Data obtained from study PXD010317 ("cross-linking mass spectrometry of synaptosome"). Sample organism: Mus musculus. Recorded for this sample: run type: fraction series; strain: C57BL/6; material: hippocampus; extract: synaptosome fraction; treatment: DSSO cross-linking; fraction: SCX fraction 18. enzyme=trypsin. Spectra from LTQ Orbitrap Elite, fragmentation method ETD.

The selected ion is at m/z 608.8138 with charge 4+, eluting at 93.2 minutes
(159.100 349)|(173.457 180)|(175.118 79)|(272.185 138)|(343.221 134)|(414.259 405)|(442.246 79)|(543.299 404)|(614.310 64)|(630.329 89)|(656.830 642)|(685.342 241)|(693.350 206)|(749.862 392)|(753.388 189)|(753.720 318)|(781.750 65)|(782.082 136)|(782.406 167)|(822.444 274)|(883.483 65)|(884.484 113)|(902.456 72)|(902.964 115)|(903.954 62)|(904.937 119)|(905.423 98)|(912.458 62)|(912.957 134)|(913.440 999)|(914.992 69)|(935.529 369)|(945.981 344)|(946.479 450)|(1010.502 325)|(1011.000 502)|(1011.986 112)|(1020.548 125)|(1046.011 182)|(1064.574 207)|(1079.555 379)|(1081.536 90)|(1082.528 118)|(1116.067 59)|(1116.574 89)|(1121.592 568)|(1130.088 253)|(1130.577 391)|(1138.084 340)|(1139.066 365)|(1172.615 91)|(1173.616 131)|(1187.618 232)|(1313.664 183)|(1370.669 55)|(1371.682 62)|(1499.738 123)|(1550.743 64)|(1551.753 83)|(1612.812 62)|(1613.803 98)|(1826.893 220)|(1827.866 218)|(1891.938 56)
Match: ASTEFLRLEGTPAC(cam)RPSEAALR (confidence 99%)
Mods: carbamidomethylation on C14; Elemental formula: C103H170N32O34S; Theoretical neutral mass: 2431.2278 Da; Error: -0.7 ppm; Cleavages seen: 13 of 21; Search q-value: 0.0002
Fragment annotation: z_1 at 159.100, y_1 at 175.118, z_2 at 272.185, z_3 at 343.221, z_4 at 414.259, z_8^2 at 442.246, z_5 at 543.299, z_6 at 630.329, z_12^2 at 656.830, z_13^2 at 685.342, z_14^2 at 749.862, z_20^3 at 753.388, z_20^3 isotope at 753.720, z_21^3 at 782.406, c_7 at 822.444, z_8 at 883.483, c_16^2 at 902.456, c_16^2 isotope at 902.964, c_8 at 935.529, c_17^2 at 945.981, c_17^2 isotope at 946.479, c_18^2 at 1010.502, c_18^2 isotope at 1011.000, c_19^2 at 1046.011, c_9 at 1064.574, c_20^2 at 1081.536, c_10 at 1121.592, y_10 at 1130.577, c_21^2 at 1138.084, z_12+1 at 1313.664, c_14 at 1550.743, c_14 isotope at 1551.753, z_15+1 at 1612.812, z_15+1 isotope at 1613.803